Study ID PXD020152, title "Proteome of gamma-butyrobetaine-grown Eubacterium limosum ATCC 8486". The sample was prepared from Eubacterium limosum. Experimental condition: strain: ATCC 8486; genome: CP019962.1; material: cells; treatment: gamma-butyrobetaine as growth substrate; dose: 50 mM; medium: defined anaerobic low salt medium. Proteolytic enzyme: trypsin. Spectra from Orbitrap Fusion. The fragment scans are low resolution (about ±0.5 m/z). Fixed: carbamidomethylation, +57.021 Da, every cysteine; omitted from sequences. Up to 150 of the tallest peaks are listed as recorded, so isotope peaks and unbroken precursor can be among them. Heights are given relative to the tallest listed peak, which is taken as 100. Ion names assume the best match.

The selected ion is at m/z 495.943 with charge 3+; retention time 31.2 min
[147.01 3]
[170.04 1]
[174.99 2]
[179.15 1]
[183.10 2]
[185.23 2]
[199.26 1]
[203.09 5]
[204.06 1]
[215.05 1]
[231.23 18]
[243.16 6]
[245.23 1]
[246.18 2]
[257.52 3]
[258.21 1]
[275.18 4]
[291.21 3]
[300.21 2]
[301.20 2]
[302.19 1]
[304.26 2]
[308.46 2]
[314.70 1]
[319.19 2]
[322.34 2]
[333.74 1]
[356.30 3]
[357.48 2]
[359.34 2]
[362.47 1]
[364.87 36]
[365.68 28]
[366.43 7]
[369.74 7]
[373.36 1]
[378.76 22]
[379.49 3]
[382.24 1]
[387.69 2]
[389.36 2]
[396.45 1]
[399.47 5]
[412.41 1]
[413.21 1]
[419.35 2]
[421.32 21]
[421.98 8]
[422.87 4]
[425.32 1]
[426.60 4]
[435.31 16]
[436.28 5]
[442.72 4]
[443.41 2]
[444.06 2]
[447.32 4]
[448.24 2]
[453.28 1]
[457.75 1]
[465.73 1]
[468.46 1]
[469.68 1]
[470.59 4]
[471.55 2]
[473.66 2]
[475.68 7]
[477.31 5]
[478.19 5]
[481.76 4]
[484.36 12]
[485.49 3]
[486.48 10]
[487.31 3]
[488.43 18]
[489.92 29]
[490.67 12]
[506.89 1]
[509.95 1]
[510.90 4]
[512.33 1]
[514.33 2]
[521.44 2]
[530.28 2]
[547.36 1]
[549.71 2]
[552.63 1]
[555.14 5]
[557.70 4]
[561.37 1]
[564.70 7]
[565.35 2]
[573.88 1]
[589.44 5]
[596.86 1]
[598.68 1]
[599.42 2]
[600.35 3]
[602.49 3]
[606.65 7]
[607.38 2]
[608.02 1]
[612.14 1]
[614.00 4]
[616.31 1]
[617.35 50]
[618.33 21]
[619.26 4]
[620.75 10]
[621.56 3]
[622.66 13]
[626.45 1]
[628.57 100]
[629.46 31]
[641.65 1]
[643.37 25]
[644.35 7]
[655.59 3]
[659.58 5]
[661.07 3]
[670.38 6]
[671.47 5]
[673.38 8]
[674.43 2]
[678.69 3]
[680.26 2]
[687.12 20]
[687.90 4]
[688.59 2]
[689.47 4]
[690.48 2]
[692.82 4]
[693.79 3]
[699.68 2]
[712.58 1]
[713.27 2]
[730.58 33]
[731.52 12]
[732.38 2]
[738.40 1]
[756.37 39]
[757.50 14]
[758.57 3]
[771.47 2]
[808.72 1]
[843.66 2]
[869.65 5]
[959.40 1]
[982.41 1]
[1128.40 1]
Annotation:
y3	359.34
y4	488.43
y5	617.35
y6	730.58
y7	843.66
y10++	622.66
y11++	687.12
b2	243.16
b4	514.33
b5	643.37
b6	756.37
b6++	378.76
b7	869.65
b7++	435.31
b10++	620.75
parent-H2O+++	489.92
y5 isotope	618.33
b5 isotope	644.35
y6 isotope	731.52
b6 isotope	757.50
Candidate: IERDELLEELVK
Match confidence: 99%
PTMs: none